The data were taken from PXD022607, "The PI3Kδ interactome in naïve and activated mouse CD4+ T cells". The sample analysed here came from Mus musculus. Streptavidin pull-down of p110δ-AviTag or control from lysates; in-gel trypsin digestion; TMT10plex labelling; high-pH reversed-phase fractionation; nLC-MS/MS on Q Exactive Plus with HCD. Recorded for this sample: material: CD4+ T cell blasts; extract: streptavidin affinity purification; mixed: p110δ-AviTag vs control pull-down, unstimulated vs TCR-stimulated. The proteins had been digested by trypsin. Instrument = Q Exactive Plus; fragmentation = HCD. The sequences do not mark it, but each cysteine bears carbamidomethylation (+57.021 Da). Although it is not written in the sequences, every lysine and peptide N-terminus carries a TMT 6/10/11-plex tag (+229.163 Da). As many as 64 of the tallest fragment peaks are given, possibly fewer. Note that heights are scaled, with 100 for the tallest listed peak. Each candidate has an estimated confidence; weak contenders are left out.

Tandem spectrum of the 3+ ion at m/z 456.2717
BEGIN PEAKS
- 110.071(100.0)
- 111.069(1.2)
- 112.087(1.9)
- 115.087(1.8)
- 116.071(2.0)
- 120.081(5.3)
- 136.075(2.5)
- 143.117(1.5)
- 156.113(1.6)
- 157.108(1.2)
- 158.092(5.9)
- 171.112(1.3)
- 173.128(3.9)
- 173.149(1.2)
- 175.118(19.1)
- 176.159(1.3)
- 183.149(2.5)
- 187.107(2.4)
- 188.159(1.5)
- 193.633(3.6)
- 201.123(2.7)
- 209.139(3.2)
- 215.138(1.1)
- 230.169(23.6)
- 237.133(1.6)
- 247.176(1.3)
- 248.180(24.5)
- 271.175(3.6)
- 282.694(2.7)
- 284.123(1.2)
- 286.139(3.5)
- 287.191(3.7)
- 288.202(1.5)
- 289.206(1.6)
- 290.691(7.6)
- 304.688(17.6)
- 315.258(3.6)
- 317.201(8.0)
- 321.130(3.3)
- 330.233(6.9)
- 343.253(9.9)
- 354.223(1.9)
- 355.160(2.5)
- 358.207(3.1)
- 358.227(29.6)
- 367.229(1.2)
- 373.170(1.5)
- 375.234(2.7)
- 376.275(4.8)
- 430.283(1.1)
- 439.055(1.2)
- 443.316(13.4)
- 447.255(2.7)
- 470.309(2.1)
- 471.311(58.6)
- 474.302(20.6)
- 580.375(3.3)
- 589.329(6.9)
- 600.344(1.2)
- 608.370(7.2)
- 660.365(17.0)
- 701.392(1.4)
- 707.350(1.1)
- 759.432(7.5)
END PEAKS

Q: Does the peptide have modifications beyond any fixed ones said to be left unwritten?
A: Nope.

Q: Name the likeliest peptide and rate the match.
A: GALHVADVSLR [secure]

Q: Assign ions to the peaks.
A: immonium H = 110.071, b3 = 471.311, b2 = 358.227, cleaved tag = 230.169, y4 = 474.302, y1 = 175.118, b4(2+) = 304.688, y6 = 660.365, a3 = 443.316, y7 = 759.432, b4 = 608.370, a2 = 330.233, y5 = 589.329, y1-NH3 = 158.092, int(SL-CO) = 173.128, b1 = 287.191, y2-NH3 = 271.175, int(VAD) = 286.139, a4 = 580.375, int(HV-CO) = 209.139, y3-NH3 = 358.207, y3 = 375.234, b7(2+) = 447.255, int(SL) = 201.123, int(VS) = 187.107, b5(2+) = 354.223, immonium R-NH3 = 112.087, int(HV) = 237.133, y2 = 288.202, int(ADVS) = 373.170, int(VA-CO) = 143.117, int(VA) = 171.112, y1-H2O = 157.108